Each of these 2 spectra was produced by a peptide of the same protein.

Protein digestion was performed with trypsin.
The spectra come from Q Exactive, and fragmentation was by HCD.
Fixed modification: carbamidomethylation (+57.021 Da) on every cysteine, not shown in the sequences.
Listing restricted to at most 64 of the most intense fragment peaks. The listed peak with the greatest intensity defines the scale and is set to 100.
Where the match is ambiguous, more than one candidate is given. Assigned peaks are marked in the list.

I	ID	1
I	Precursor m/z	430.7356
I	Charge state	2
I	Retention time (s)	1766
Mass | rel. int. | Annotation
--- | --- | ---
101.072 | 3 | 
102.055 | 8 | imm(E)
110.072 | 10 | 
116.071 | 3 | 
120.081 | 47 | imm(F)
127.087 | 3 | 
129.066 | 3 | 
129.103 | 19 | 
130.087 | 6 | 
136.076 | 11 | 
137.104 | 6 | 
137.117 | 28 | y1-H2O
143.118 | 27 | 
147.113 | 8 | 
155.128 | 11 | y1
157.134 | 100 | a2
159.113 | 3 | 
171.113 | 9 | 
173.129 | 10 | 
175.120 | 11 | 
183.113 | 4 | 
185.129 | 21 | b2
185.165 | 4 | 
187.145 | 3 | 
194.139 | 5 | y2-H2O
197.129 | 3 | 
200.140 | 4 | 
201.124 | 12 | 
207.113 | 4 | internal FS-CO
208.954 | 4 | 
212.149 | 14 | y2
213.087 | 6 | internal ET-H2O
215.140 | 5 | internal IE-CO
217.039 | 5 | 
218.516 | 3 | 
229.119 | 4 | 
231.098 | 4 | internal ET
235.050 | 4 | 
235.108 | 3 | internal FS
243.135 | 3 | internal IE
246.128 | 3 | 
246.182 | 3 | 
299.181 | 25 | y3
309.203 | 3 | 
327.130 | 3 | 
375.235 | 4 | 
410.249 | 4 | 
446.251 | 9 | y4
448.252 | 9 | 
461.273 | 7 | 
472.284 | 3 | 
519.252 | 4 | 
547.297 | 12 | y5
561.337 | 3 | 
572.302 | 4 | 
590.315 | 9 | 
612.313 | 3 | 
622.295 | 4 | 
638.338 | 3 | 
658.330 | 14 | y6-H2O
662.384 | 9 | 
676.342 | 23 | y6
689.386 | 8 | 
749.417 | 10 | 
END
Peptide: AIETFSGK[+8.0142] (confidence 99%)

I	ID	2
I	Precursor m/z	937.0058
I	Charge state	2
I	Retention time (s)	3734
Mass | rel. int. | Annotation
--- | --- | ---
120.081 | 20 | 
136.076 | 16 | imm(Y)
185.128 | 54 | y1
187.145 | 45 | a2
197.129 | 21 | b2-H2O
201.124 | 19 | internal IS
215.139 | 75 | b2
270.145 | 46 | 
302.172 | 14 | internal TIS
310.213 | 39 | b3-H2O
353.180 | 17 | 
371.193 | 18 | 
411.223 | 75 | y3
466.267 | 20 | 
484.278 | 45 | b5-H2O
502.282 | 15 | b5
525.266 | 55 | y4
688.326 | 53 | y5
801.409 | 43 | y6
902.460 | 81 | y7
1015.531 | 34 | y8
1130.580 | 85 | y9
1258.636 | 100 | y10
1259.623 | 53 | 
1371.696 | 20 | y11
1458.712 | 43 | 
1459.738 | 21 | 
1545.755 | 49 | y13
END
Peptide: ITISSLQDLTLYNPER[+10.0083] (confidence 99%)

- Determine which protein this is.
  Insulin-like growth factor 2 mRNA-binding protein 1 (IGF2BP1, Q9NZI8, Homo sapiens).

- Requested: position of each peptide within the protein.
  AIETFSGK (53-60), ITISSLQDLTLYNPER (310-325).

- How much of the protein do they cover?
  24 of 577 amino acid residues (4%).